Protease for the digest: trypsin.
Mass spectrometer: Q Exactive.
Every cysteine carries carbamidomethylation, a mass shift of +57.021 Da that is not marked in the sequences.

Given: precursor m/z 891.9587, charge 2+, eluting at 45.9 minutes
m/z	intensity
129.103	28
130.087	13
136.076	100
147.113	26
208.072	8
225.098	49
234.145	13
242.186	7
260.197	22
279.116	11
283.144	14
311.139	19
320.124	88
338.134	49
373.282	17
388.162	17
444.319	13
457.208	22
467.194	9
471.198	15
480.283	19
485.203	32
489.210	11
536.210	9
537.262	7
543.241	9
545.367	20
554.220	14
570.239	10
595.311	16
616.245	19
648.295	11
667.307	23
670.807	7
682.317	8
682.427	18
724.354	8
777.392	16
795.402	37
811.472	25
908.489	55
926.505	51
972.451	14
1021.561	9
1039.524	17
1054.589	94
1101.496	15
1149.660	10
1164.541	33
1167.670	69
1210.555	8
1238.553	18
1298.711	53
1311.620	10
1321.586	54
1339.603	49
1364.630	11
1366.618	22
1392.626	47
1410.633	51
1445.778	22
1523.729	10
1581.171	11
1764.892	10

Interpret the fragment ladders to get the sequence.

The precursor ion (m/z 891.9587, charge 2+) has a neutral mass of 1781.903 Da.

Series: y; read from: C-terminus; start: water plus a proton (19.018):
y1 147.113: +128.095 = K
y2 260.197: +113.084 = L/I
y3 373.282: +113.085 = L/I
y4 444.319: +71.037 = A
y5 545.367: +101.048 = T
y6 682.427: +137.060 = H
y7 811.472: +129.045 = E
y8 926.505: +115.033 = D
y9 1054.589: +128.084 = K
y10 1167.670: +113.081 = L/I
y11 1298.711: +131.041 = M
y12 1445.778: +147.067 = F
Whole peptide (MH+) minus the last y ion: 337.13 = a gap (residues unknown)

b series read N-terminus first; origin at a proton (1.007):
b 338.134: +337.127 = a gap (residues unknown)
b 485.203: +147.069 = F
b 616.245: +131.042 = M
b 972.451: +356.206 = a gap (residues unknown)
b 1101.496: +129.045 = E
b 1238.553: +137.057 = H
b 1339.603: +101.050 = T
b 1410.633: +71.030 = A
b 1523.729: +113.096 = L/I
Last b ion to MH+ minus water: 241.17 = a gap, perhaps K + L/I

Sequence with mass gaps: {337.127}FMLKDEHTALLK. L = Leu or Ile.

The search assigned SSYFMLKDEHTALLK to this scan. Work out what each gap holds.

337.127: SSY, 337.127 by calculation
Whole peptide: calculated 1781.902 Da, measured 1781.903.

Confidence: 0.99
Fragment ions: y1-H2O = 129.10, y1-NH3 = 130.09, imm. Y = 136.08, y1 = 147.11, y2-H2O = 242.19, y2 = 260.20, int FM = 279.12, int YF-CO = 283.14, int YF = 311.14, b3-H2O = 320.12, b3 = 338.13, y3 = 373.28, y4 = 444.32, a4 = 457.21, b4-H2O = 467.19, b4 = 485.20, y5 = 545.37, b5 = 616.25, y6 = 682.43, y7 = 811.47, y8-H2O = 908.49, y8 = 926.51, b8 = 972.45, y9 = 1054.59, b9 = 1101.50, y10-H2O = 1149.66, y10 = 1167.67, a10 = 1210.56, b10 = 1238.55, y11 = 1298.71, b11-H2O = 1321.59, b11 = 1339.60, b12-H2O = 1392.63, b12 = 1410.63, y12 = 1445.78, b13 = 1523.73